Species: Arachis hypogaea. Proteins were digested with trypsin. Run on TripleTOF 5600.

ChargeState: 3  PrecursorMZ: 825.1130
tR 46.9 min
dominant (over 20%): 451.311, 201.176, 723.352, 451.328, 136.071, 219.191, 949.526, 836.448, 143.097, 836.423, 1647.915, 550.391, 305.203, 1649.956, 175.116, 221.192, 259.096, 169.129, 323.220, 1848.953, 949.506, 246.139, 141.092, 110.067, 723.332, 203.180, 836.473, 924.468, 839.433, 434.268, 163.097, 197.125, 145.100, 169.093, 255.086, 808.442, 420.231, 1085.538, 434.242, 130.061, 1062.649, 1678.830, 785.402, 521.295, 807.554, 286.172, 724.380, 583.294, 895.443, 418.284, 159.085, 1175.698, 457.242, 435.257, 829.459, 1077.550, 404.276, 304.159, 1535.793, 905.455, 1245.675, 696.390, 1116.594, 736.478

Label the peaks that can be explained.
{"y1": 451.31, "y2": 550.39, "y4": 736.48, "b2": 521.30, "b4": 723.35, "b5": 836.42, "b6": 949.51, "b8": 1175.70}

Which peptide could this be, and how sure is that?
[+304.2054]-ESSDIIILDDNFASVVK[+304.2054]
Confidence in the match: near certain

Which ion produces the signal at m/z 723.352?
The peak at m/z 723.352 belongs to b4, i.e. the first 4 residues (ESSD), charge 1+.

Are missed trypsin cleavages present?
None were missed.

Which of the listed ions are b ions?
b2, b4, b5, b6 and b8.

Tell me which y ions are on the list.
y1, y2 and y4.